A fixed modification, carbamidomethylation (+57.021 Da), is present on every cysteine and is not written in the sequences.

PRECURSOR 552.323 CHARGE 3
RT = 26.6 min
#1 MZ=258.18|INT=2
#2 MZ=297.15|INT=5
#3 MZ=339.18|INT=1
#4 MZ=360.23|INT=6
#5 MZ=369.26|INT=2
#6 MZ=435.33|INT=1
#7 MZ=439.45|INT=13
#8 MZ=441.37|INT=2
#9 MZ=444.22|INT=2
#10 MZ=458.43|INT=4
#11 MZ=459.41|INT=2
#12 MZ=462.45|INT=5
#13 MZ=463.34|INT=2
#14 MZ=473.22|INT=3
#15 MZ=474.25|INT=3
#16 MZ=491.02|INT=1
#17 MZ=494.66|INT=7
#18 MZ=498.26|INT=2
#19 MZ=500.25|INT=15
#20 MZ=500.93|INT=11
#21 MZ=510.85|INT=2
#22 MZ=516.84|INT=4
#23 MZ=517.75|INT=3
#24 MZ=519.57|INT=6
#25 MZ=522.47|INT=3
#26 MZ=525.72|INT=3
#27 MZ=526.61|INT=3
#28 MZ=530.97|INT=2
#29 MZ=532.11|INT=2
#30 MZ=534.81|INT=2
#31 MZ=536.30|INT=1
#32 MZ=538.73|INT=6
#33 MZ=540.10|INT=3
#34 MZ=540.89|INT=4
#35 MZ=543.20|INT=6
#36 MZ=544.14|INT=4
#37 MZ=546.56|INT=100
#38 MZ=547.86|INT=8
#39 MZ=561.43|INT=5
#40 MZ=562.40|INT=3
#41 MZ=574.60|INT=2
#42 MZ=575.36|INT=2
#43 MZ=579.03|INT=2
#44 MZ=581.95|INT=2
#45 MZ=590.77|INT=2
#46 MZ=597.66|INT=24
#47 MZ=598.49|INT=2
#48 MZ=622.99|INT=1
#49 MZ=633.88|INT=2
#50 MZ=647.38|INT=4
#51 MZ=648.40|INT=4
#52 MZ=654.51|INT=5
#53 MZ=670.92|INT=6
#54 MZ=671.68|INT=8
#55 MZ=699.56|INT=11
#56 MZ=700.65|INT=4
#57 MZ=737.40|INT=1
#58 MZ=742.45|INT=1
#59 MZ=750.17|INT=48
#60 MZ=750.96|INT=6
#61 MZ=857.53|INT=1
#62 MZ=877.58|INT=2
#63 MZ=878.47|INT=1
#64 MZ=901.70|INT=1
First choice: GVTGFVGPASKPVPLTK, 0.99
Modified residues: none | Molecular formula: C77H127N19O21 | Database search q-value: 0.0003 | Measured neutral mass: 1653.947 Da | Stretches of unproven order: G1-V2, P8-K11, P12-V13, P14-K17
Annotated peaks:
y_4 458.43
y_10^2+ 519.57
prec-18^3+ 546.56
y_11^2+ 547.86
b_6 561.43
y_12^2+ 597.66
y_6 654.51
y_13^2+ 670.92
y_14^2+ 699.56
y_15^2+ 750.17

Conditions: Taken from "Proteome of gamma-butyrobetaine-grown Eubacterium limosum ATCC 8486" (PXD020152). The specimen is from Eubacterium limosum. Cells lysed (RIPA, urea/thiourea), TCA precipitated, reduced, alkylated, trypsin digested; online 2D LC (high-pH C18 in 8 fractions, then low-pH C18) on Orbitrap Fusion, data-dependent MS/MS. Experimental condition: strain: ATCC 8486; genome: CP019962.1; material: cells; treatment: gamma-butyrobetaine as growth substrate; dose: 50 mM; medium: defined anaerobic low salt medium. Protein digestion was performed with trypsin. Recorded on Orbitrap Fusion. Fragment m/z values are accurate only to about 0.5.